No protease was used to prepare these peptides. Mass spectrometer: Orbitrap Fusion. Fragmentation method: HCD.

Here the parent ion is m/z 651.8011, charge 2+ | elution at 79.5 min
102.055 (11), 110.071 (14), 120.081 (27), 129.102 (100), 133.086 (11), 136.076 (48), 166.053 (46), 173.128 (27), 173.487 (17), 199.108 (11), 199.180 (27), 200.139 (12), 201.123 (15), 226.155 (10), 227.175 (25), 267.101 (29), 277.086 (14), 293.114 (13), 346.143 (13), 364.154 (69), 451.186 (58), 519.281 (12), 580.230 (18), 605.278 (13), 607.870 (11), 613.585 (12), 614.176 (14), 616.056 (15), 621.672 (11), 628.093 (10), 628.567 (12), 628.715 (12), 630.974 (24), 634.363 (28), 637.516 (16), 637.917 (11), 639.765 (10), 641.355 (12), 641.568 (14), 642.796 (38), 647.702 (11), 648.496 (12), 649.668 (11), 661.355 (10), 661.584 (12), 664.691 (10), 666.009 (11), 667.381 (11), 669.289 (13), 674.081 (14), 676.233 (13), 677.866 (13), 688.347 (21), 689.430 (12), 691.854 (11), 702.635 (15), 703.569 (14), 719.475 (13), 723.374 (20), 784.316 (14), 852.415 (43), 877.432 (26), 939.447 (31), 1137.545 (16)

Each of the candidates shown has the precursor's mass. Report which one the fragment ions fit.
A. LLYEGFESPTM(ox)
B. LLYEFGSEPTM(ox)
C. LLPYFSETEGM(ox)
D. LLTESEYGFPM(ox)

Choice A (LLYEGFESPTM(ox)). Matches among the b and y ions: 12 for A, 10 for B, 4 for C and 3 for D.

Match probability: 99%
Fragment assignments:
102.06,Imm-E
120.08,Imm-F
136.08,Imm-Y
166.05,y1
199.11,int(PT)
199.18,a2
227.18,b2
267.10,y2
293.11,int(YE)
346.14,y3-H2O
364.15,y3
451.19,y4
519.28,b4
580.23,y5
642.80,p-H2O 2+
723.37,b6
784.32,y7
852.42,b7
939.45,b8
1137.55,b10